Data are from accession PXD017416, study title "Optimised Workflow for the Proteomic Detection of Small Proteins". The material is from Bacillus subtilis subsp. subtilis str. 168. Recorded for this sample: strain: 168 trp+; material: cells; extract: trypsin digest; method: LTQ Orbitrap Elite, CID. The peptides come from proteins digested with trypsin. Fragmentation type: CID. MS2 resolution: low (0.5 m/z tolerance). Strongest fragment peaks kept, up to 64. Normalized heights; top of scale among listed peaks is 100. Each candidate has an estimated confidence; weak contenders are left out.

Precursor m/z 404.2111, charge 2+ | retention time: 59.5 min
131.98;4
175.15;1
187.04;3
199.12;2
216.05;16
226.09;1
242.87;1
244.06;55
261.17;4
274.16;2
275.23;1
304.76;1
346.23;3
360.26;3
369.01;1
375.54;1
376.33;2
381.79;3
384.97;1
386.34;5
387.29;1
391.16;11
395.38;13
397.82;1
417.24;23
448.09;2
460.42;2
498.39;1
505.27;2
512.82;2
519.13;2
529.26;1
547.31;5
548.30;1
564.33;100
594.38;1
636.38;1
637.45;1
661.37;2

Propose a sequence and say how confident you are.
1) GWFGVNK | confident, 99%

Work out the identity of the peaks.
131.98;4 [?]
175.15;1 [?]
187.04;3 [?]
199.12;2 [?]
216.05;16 [a2+]
226.09;1 [?]
242.87;1 [?]
244.06;55 [b2+]
261.17;4 [y2+]
274.16;2 [?]
275.23;1 [?]
304.76;1 [?]
346.23;3 [?]
360.26;3 [y3+]
369.01;1 [?]
375.54;1 [?]
376.33;2 [?]
381.79;3 [?]
384.97;1 [?]
386.34;5 [?]
387.29;1 [?]
391.16;11 [b3+]
395.38;13 [p-H2O++]
397.82;1 [?]
417.24;23 [y4+]
448.09;2 [b4+]
460.42;2 [?]
498.39;1 [?]
505.27;2 [?]
512.82;2 [?]
519.13;2 [?]
529.26;1 [?]
547.31;5 [?]
548.30;1 [?]
564.33;100 [y5+]
594.38;1 [?]
636.38;1 [?]
637.45;1 [?]
661.37;2 [b6+]

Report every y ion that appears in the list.
y2, y3, y4 and y5.

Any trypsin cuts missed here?
Zero.

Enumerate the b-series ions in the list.
b2, b3, b4 and b6.

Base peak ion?
The signal at m/z 564.33 corresponds to y5+, namely the last 5 residues (FGVNK), charge 1+.